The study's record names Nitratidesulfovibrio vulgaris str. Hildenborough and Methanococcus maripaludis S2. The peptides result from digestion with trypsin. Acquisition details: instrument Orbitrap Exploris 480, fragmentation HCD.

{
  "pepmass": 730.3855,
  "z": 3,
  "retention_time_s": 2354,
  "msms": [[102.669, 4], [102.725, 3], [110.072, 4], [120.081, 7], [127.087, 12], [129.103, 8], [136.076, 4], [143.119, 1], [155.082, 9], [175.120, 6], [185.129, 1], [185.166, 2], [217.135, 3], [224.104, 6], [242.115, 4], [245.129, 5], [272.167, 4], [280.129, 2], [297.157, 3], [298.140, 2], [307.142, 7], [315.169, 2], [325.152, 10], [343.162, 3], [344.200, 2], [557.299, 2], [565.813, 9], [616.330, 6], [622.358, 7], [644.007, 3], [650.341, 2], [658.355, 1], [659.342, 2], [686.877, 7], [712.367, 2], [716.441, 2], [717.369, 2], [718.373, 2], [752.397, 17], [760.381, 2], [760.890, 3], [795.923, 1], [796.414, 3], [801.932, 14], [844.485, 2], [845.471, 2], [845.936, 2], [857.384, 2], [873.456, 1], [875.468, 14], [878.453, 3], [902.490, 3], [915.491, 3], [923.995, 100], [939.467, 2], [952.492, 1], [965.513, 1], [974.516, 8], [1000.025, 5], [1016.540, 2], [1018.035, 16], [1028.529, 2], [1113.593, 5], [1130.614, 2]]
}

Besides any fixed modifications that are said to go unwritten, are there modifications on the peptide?
Negative.

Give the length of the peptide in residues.
19 amino acid residues.

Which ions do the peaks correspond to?
y15++ 924.00
y12++ 752.40
y17++ 1018.04
y14++ 875.47
y13++ 801.93
a2 127.09
b4-H2O 325.15
b2 155.08
y9++ 565.81
y16++ 974.52
y10++ 622.36
immonium F 120.08
y11++ 686.88
b3-H2O 224.10
y1 175.12
y9-NH3 1113.59
int PF 245.13
b3 242.12
immonium Y 136.08
b4 343.16
int PF-CO 217.14
int PFV 344.20
a4 315.17
y9 1130.61
int PFVMEL 717.37
y9-NH3++ 557.30
y8-NH3 1016.54
y16-H2O++ 965.51

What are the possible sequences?
#1 GPSTPFVMELPPYRLPTMR, probability 0.99

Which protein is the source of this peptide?
Ferrous iron transport protein B (feoB, Q728N2, Nitratidesulfovibrio vulgaris), residues 496 to 514.

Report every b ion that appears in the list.
b2, b3 and b4.

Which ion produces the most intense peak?
Ion y15++ is the peak at m/z 923.995: the last 15 residues (PFVMELPPYRLPTMR), charge 2+.